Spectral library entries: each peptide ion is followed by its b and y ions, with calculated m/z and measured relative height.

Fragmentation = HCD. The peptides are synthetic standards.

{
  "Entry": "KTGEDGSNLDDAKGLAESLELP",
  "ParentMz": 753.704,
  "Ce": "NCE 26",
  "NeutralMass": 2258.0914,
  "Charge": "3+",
  "ms2": [[116.07, 885, "y1"], [229.15, 265, "y2"], [230.15, 28, "b2"], [416.21, 25, "b4"], [509.23, 29, "b10²⁺"], [531.24, 43, "b5"], [751.36, 72, "b15²⁺"], [786.88, 75, "b16²⁺"], [851.40, 189, "b17²⁺"], [894.92, 346, "b18²⁺"], [902.42, 85, "b9"], [951.46, 233, "b19²⁺"], [1015.98, 999, "b20²⁺"], [1072.52, 445, "b21²⁺"], [1203.51, 52, "b12"]]
}

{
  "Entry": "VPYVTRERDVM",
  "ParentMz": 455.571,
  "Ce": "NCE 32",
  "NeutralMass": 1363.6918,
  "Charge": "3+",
  "ms2": [[150.06, 102, "y1"], [197.13, 27, "b2"], [249.13, 12, "y2"], [453.73, 35, "y7²⁺"], [503.26, 245, "y8²⁺"], [558.79, 29, "b9²⁺"], [584.79, 880, "y9²⁺"], [633.32, 999, "y10²⁺"]]
}

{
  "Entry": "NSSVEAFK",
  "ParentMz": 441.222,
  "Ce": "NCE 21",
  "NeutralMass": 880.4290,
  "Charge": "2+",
  "ms2": [[147.11, 109, "y1"], [202.08, 579, "b2"], [247.63, 2, "y4²⁺"], [289.11, 32, "b3"], [294.18, 114, "y2"], [297.17, 23, "y5²⁺"], [340.68, 18, "y6²⁺"], [365.22, 167, "y3"], [384.20, 102, "y7²⁺"], [388.18, 9, "b4"], [494.26, 307, "y4"], [517.23, 9, "b5"], [588.26, 6, "b6"], [593.33, 350, "y5"], [680.36, 999, "y6"], [735.33, 6, "b7"], [767.39, 282, "y7"]]
}

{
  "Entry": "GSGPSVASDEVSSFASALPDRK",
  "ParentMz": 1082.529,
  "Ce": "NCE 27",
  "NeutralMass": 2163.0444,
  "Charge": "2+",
  "ms2": [[303.21, 409, "y2"], [386.17, 52, "b5"], [485.24, 153, "b6"], [515.29, 999, "y4"], [628.38, 203, "y5"], [699.41, 89, "y6"], [758.33, 159, "b9"], [786.45, 219, "y7"], [840.42, 127, "y16²⁺"], [857.48, 105, "y8"], [887.37, 85, "b10"], [889.95, 90, "y17²⁺"], [981.99, 191, "y19²⁺"], [986.44, 116, "b11"], [1004.55, 123, "y9"], [1009.48, 66, "b21²⁺"], [1010.50, 462, "y20²⁺"], [1091.58, 135, "y10"], [1178.62, 349, "y11"], [1277.68, 175, "y12"], [1406.73, 185, "y13"], [1521.75, 139, "y14"], [1608.79, 278, "y15"], [1649.77, 130, "b18"], [1679.82, 467, "y16"]]
}

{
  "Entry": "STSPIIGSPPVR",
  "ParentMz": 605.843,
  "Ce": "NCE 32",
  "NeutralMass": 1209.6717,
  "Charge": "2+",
  "ms2": [[175.12, 43, "y1"], [189.09, 42, "b2"], [276.12, 12, "b3"], [363.22, 7, "y7²⁺"], [371.24, 18, "y3"], [373.17, 47, "b4"], [419.76, 7, "y8²⁺"], [468.29, 546, "y9²⁺"], [468.29, 546, "y4"], [486.26, 54, "b5"], [511.80, 41, "y10²⁺"], [555.32, 159, "y5"], [599.34, 14, "b6"], [612.35, 999, "y6"], [656.36, 2, "b7"], [725.43, 787, "y7"], [838.51, 150, "y8"], [935.57, 254, "y9"], [1022.60, 79, "y10"]]
}

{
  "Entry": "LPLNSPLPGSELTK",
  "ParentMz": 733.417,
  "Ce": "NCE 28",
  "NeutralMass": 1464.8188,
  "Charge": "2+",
  "ms2": [[147.11, 186, "y1"], [211.14, 592, "b2"], [248.16, 211, "y2"], [324.23, 224, "b3"], [361.24, 102, "y3"], [438.27, 298, "b4"], [471.27, 47, "y9²⁺"], [490.29, 46, "y4"], [514.78, 23, "y10²⁺"], [525.30, 439, "b5"], [622.36, 68, "b6"], [634.34, 56, "y6"], [676.87, 999, "y13²⁺"], [731.39, 832, "y7"], [735.44, 268, "b7"], [844.48, 60, "y8"], [941.53, 924, "y9"], [1028.56, 364, "y10"], [1105.59, 77, "b11"], [1142.61, 372, "y11"], [1218.67, 55, "b12"], [1255.69, 235, "y12"], [1352.74, 30, "y13"]]
}

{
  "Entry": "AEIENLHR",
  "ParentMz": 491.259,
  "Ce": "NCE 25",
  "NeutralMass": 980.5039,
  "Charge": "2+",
  "ms2": [[175.12, 194, "y1"], [201.09, 656, "b2"], [270.16, 14, "y4²⁺"], [312.18, 211, "y2"], [314.17, 124, "b3"], [334.68, 52, "y5²⁺"], [391.22, 999, "y6²⁺"], [425.26, 98, "y3"], [443.21, 55, "b4"], [455.74, 196, "y7²⁺"], [539.30, 376, "y4"], [557.26, 33, "b5"], [668.35, 721, "y5"], [670.34, 48, "b6"], [781.43, 717, "y6"], [807.40, 74, "b7"], [910.47, 21, "y7"]]
}

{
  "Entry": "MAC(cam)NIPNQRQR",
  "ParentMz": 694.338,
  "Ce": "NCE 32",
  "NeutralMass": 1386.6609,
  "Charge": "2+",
  "ms2": [[175.12, 680, "y1"], [203.08, 248, "b2"], [303.18, 256, "y2"], [363.12, 551, "b3"], [399.72, 600, "y6²⁺"], [456.26, 276, "y7²⁺"], [459.28, 65, "y3"], [477.16, 863, "b4"], [513.28, 216, "y8²⁺"], [587.34, 92, "y4"], [590.24, 554, "b5"], [593.30, 373, "y9²⁺"], [628.82, 335, "y10²⁺"], [701.38, 54, "y5"], [798.43, 999, "y6"], [911.52, 65, "y7"], [1025.56, 108, "y8"], [1085.50, 194, "b9"], [1185.59, 243, "y9"], [1213.56, 247, "b10"]]
}

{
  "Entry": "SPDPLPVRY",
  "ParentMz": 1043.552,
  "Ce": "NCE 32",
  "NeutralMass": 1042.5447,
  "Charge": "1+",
  "ms2": [[300.12, 7, "b3"], [338.18, 6, "y2"], [397.17, 5, "b4"], [510.26, 13, "b5"], [534.30, 22, "y4"], [706.38, 3, "b7"], [744.44, 999, "y6"], [859.47, 26, "y7"], [862.48, 10, "b8"]]
}

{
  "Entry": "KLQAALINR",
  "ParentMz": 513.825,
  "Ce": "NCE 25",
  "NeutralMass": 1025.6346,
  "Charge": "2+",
  "ms2": [[175.12, 77, "y1"], [242.19, 252, "b2"], [289.16, 81, "y2"], [370.24, 186, "b3"], [393.24, 96, "y7²⁺"], [402.25, 120, "y3"], [441.28, 78, "b4"], [449.78, 83, "y8²⁺"], [512.32, 76, "b5"], [515.33, 173, "y4"], [586.37, 293, "y5"], [625.40, 70, "b6"], [657.40, 550, "y6"], [738.49, 48, "b7"], [785.46, 999, "y7"], [852.53, 41, "b8"], [898.55, 660, "y8"]]
}

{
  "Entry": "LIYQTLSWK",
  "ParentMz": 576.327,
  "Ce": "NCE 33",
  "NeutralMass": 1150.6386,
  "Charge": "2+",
  "ms2": [[147.11, 72, "y1"], [227.18, 383, "b2"], [333.19, 142, "y2"], [381.71, 6, "y6²⁺"], [390.24, 19, "b3"], [420.22, 272, "y3"], [463.24, 61, "y7²⁺"], [518.30, 5, "b4"], [519.78, 6, "y8²⁺"], [533.31, 112, "y4"], [619.34, 11, "b5"], [634.36, 359, "y5"], [732.43, 2, "b6"], [762.41, 197, "y6"], [925.48, 999, "y7"], [1038.56, 90, "y8"]]
}

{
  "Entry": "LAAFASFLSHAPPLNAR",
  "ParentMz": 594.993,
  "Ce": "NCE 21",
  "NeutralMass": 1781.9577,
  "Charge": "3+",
  "ms2": [[175.12, 2, "y1"], [185.13, 585, "b2"], [246.16, 2, "y2"], [256.17, 223, "b3"], [285.67, 2, "y5²⁺"], [334.20, 62, "y6²⁺"], [360.20, 3, "y3"], [369.72, 6, "y7²⁺"], [403.23, 65, "b4"], [438.25, 17, "y8²⁺"], [474.27, 41, "b5"], [481.76, 27, "y9²⁺"], [523.28, 28, "b10²⁺"], [538.30, 33, "y10²⁺"], [558.80, 34, "b11²⁺"], [561.30, 8, "b6"], [570.34, 46, "y5"], [607.32, 9, "b12²⁺"], [611.84, 56, "y11²⁺"], [655.35, 255, "y12²⁺"], [655.85, 194, "b13²⁺"], [667.39, 118, "y6"], [690.87, 448, "y13²⁺"], [708.37, 3, "b7"], [738.43, 23, "y7"], [764.41, 405, "y14²⁺"], [799.93, 999, "y15²⁺"], [804.93, 2, "b16²⁺"], [821.46, 4, "b8"], [835.44, 220, "y16²⁺"], [875.48, 5, "y8"], [908.49, 2, "b9"], [962.52, 5, "y9"], [1045.55, 2, "b10"], [1116.58, 13, "b11"]]
}

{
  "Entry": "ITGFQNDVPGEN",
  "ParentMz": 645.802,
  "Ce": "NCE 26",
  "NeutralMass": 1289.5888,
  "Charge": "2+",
  "ms2": [[133.06, 223, "y1"], [215.14, 23, "b2"], [262.10, 18, "y2"], [319.12, 31, "y3"], [416.18, 999, "y4"], [419.23, 16, "b4"], [515.25, 33, "y5"], [547.29, 27, "b5"], [744.32, 29, "y7"], [776.36, 70, "b7"], [875.43, 254, "b8"], [1029.50, 18, "b10"], [1158.54, 64, "b11"]]
}

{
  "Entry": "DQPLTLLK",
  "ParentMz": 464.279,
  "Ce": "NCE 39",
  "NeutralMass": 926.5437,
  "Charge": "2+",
  "ms2": [[147.11, 570, "y1"], [244.09, 626, "b2"], [260.20, 636, "y2"], [341.15, 12, "b3"], [342.74, 187, "y6²⁺"], [373.28, 413, "y3"], [474.33, 746, "y4"], [587.41, 346, "y5"], [684.47, 999, "y6"]]
}